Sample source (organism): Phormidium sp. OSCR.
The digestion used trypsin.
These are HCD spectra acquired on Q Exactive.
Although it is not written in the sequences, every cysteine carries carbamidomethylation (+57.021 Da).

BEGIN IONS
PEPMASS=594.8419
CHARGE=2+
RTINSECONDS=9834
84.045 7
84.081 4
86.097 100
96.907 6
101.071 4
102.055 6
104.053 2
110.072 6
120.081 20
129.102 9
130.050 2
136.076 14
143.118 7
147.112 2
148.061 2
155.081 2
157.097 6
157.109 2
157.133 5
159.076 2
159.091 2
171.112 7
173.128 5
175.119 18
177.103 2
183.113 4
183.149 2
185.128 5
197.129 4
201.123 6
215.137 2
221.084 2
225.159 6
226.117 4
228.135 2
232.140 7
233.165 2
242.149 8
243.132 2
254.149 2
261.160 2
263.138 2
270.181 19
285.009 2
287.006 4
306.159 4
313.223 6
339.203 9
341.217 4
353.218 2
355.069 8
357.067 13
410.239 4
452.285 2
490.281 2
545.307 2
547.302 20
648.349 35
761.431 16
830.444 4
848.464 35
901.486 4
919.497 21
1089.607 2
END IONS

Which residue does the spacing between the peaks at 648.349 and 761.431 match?
Subtraction gives 113.082, which matches the residue mass of leucine or isoleucine (L/I) (113.084).

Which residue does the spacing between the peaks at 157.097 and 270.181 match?
Here the gap is 113.084, a match for leucine or isoleucine (L/I) with its residue mass of 113.084.

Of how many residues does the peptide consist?
Residue count: 12.

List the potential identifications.
1. VGLASLTGALMR, confident

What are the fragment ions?
86.097  imm(L/I)
104.053  imm(M)
129.102  a2
143.118  internal GL-CO
157.097  b2
157.109  y1-H2O
157.133  internal LA-CO
159.076  internal AS
171.112  internal GL
173.128  internal SL-CO
175.119  y1
183.113  internal SL-H2O
185.128  internal LA
197.129  internal LT-H2O
201.123  internal SL
215.137  internal LT
242.149  internal GLA
270.181  b3
306.159  y2
313.223  a4
341.217  b4
410.239  b5-H2O
490.281  y4
545.307  y11++
547.302  y5
648.349  y6
761.431  y7
848.464  y8
901.486  y9-H2O
919.497  y9
1089.607  y11